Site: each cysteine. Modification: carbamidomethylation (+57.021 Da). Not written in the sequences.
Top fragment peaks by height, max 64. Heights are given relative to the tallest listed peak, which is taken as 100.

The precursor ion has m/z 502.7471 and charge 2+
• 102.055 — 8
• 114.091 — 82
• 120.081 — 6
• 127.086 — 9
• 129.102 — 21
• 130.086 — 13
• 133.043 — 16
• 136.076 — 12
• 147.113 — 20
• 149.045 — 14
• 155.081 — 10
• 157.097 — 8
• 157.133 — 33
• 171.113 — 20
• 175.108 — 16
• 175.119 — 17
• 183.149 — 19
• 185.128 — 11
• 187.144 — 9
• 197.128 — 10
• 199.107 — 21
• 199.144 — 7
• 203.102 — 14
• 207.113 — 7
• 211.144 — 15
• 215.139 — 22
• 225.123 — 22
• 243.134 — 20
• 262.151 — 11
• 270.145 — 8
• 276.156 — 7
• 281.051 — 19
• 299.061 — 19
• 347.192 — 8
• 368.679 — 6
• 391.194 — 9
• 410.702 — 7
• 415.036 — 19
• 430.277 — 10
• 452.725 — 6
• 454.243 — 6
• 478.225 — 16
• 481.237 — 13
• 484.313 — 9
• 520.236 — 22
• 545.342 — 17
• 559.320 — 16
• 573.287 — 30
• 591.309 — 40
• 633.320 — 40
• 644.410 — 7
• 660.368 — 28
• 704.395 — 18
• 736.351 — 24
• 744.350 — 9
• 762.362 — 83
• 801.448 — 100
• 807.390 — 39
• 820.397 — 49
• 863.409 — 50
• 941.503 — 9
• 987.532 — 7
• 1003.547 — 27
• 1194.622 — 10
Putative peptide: [Acetyl]-VTELEESR (likely)
Neutral mass: 1003.480 Da
Ions assigned:
• 102.055 — 8 "E immonium"
• 114.091 — 82 "a1"
• 120.081 — 6 "?"
• 127.086 — 9 "?"
• 129.102 — 21 "?"
• 130.086 — 13 "?"
• 133.043 — 16 "?"
• 136.076 — 12 "?"
• 147.113 — 20 "?"
• 149.045 — 14 "?"
• 155.081 — 10 "?"
• 157.097 — 8 "?"
• 157.133 — 33 "?"
• 171.113 — 20 "?"
• 175.108 — 16 "?"
• 175.119 — 17 "y1"
• 183.149 — 19 "?"
• 185.128 — 11 "?"
• 187.144 — 9 "?"
• 197.128 — 10 "?"
• 199.107 — 21 "?"
• 199.144 — 7 "?"
• 203.102 — 14 "?"
• 207.113 — 7 "?"
• 211.144 — 15 "?"
• 215.139 — 22 "a2"
• 225.123 — 22 "b2-H2O"
• 243.134 — 20 "b2"
• 262.151 — 11 "y2"
• 270.145 — 8 "?"
• 276.156 — 7 "?"
• 281.051 — 19 "?"
• 299.061 — 19 "?"
• 347.192 — 8 "?"
• 368.679 — 6 "?"
• 391.194 — 9 "y3"
• 410.702 — 7 "?"
• 415.036 — 19 "?"
• 430.277 — 10 "?"
• 452.725 — 6 "?"
• 454.243 — 6 "?"
• 478.225 — 16 "?"
• 481.237 — 13 "?"
• 484.313 — 9 "?"
• 520.236 — 22 "y4"
• 545.342 — 17 "?"
• 559.320 — 16 "?"
• 573.287 — 30 "?"
• 591.309 — 40 "?"
• 633.320 — 40 "y5"
• 644.410 — 7 "?"
• 660.368 — 28 "?"
• 704.395 — 18 "?"
• 736.351 — 24 "?"
• 744.350 — 9 "y6-H2O"
• 762.362 — 83 "y6"
• 801.448 — 100 "?"
• 807.390 — 39 "?"
• 820.397 — 49 "?"
• 863.409 — 50 "y7"
• 941.503 — 9 "?"
• 987.532 — 7 "?"
• 1003.547 — 27 "?"
• 1194.622 — 10 "?"

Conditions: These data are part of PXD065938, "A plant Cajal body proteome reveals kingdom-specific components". Origin (species): Nicotiana benthamiana. Recorded for this sample: material: leaf nuclear fractions and isolated Cajal bodies; extract: fluorescence-activated sorted nuclei and particles, crosslink reversed; method: label-free, Orbitrap Exploris 480, top20 HCD; pooled peak list. Protease: trypsin. Fragment peaks have been charge-reduced to 1+ wherever their charge could be determined.